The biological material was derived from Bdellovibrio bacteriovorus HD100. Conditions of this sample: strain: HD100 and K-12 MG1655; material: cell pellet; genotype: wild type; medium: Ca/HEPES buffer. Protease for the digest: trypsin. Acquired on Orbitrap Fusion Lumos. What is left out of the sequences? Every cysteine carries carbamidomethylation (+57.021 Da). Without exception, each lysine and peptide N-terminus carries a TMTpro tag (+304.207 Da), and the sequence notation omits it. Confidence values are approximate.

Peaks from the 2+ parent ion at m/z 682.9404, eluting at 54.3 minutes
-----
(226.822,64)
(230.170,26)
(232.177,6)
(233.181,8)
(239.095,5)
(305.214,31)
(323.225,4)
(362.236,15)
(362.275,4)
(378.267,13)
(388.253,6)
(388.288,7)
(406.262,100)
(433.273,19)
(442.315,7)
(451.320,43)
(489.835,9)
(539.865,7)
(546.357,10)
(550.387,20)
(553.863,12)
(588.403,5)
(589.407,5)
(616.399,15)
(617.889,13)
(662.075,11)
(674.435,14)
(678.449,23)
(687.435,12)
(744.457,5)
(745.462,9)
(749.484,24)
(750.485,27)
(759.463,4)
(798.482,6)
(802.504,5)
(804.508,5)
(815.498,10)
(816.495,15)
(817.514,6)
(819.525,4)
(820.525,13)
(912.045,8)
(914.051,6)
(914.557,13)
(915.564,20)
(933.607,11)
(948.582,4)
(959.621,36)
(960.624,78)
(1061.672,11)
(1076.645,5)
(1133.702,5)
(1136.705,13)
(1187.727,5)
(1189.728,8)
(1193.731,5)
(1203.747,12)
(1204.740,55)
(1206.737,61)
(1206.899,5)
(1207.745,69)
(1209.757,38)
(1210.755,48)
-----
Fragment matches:
451.32 → y1 +K
550.39 → y2 +V
678.45 → y4 +GA
749.48 → y5 +A
959.62 → y7 +PI
406.26 → b1 +T
616.40 → b3 +PI
687.44 → b4 +A
744.46 → b5 +G
815.50 → b6 +A
914.56 → b7 +V
378.27 → a1
588.40 → a3
305.21 → whole tag
Top hit: TPIAGAVK [99%]
Modified residues: only the fixed ones
Theoretical neutral mass: 1363.8684 Da
Mass error: -1.6 ppm
Bond coverage: 6 of 7
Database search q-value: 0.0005
Source protein: Mannose-1-phosphate guanyltransferase (Bd0153, Q6MRD5)